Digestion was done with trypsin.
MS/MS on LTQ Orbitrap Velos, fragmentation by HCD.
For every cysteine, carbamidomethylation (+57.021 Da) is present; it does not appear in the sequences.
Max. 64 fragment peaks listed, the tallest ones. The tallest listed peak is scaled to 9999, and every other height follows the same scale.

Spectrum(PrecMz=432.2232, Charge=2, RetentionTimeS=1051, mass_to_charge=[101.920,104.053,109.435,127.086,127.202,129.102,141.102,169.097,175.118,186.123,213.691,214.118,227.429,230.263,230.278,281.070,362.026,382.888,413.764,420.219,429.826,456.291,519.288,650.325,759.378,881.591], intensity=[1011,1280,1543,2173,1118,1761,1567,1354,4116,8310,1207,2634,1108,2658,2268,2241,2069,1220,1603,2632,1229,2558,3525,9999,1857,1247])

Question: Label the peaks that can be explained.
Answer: 175.118 -> y1, 420.219 -> y4, 519.288 -> y5, 650.325 -> y6, 214.118 -> b2, 186.123 -> a2, 104.053 -> imm M

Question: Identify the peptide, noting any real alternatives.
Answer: NVMVSTGR, probability 99%

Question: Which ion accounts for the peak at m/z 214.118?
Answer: The peak at m/z 214.118 is b2: the first 2 residues (NV), charge 1+.